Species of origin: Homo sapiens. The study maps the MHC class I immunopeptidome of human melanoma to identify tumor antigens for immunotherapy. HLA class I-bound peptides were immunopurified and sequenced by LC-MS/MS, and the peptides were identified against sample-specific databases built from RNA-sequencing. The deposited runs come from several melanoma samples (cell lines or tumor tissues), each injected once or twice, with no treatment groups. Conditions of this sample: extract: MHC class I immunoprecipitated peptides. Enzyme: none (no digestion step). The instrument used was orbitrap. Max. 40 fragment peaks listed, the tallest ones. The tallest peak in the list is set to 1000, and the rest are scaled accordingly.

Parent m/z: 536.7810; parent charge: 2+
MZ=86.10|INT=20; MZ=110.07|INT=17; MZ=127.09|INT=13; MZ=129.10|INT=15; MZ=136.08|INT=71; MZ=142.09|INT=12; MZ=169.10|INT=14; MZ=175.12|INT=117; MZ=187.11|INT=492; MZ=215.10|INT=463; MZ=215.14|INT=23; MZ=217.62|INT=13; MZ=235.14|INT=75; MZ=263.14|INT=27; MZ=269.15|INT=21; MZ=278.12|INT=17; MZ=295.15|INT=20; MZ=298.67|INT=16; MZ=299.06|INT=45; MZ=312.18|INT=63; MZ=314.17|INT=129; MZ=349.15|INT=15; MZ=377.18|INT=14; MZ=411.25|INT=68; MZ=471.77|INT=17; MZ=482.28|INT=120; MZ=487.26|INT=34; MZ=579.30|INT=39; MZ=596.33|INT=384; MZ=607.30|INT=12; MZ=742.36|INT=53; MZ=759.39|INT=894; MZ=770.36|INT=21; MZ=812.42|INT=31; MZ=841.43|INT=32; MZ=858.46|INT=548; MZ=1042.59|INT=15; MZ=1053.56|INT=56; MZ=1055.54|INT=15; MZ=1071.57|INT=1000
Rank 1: DVVYNAVHR [0.99]
Modified residues: none
Monoisotopic mass: 1071.5461 Da
Bonds covered: 7 of 8
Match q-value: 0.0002
Protein's organism: Homo sapiens
Neutral mass: 1071.547 Da
Identified fragments: 175.12 is y1 | 312.18 is y2 | 411.25 is y3 | 482.28 is y4 | 596.33 is y5 | 298.67 is y5 2+ | 759.39 is y6 | 858.46 is y7 | 215.10 is b2 | 314.17 is b3 | 295.15 is y2-NH3 | 579.30 is y5-NH3 | 742.36 is y6-NH3 | 841.43 is y7-NH3 | 187.11 is a2 | 235.14 is internal-VY-CO | 263.14 is internal-VY | 278.12 is internal-YN | 349.15 is internal-YNA | 377.18 is internal-VYN | 110.07 is Imm-H | 136.08 is Imm-Y